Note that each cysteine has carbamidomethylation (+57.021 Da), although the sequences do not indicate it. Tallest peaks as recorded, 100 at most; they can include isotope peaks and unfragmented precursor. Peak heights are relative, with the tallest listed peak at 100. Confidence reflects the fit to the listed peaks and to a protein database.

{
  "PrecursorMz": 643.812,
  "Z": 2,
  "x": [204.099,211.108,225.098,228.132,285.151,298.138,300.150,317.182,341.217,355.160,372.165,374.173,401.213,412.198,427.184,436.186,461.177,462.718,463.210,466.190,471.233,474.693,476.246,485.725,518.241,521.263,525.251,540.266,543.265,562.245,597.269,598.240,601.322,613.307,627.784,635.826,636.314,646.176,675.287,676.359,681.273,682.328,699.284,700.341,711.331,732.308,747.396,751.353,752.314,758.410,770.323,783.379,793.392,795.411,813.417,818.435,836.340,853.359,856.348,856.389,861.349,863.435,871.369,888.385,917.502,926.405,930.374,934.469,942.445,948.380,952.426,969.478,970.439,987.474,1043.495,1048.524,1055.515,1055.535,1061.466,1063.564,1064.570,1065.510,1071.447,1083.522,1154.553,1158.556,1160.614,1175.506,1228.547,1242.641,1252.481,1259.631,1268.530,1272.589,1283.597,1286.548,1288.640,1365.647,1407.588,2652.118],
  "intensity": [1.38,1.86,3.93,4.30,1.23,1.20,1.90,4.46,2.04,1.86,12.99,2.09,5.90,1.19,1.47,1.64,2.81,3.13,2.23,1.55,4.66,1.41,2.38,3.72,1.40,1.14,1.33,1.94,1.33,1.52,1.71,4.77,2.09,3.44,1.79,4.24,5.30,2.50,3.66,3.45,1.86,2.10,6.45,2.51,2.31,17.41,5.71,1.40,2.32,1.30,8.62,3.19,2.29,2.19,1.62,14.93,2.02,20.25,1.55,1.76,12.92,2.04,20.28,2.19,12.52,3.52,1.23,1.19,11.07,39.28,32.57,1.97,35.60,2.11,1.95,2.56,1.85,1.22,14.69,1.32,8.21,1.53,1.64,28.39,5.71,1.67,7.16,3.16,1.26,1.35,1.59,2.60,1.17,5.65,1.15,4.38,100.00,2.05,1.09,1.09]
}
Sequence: NSVCHTATVIAN [almost certain]
Calculated monoisotopic mass: 1285.6085 Da; Cleavages seen: 9 of 11; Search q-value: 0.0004; Source protein: 26S proteasome non-ATPase regulatory subunit 1 (Psmd1, Q3TXS7); Position in protein: 362-373; Taxon: Mus musculus; Cleavage: one end was not made by the enzyme; Order not shown by the fragments: N1-S2, V3-C4
Fragment matches: 204.099 y2; 317.182 y3; 543.265 y10(2+); 461.177 b4; 598.240 b5; 699.284 b6; 770.323 b7; 871.369 b8; 436.186 b8(2+); 970.439 b9; 485.725 b9(2+); 1083.522 b10; 1154.553 b11; 300.150 y3-NH3; 681.273 b6-H2O; 752.314 b7-H2O; 853.359 b8-H2O; 427.184 b8-H2O(2+); 952.426 b9-H2O; 1065.510 b10-H2O; 942.445 a9

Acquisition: Source organism: Mus musculus. The study examines the role of Lima1 in mouse embryos and pluripotent stem cells, including its control by the naive pluripotency circuit and its function in membrane blebbing and mitochondrial energetics. This proteomics dataset identifies potential Lima1 interactors by proximity-dependent biotinylation followed by enrichment of biotinylated peptides. The sample: treatment: proximity-dependent biotinylation of Lima1 interactors; extract: anti-biotin antibody enrichment of biotinylated peptides. Cleaved with trypsin. Instrument for these spectra: timsTOF Pro. The peak lists were processed by MaxQuant, which moves fragments of known charge to their 1+ m/z.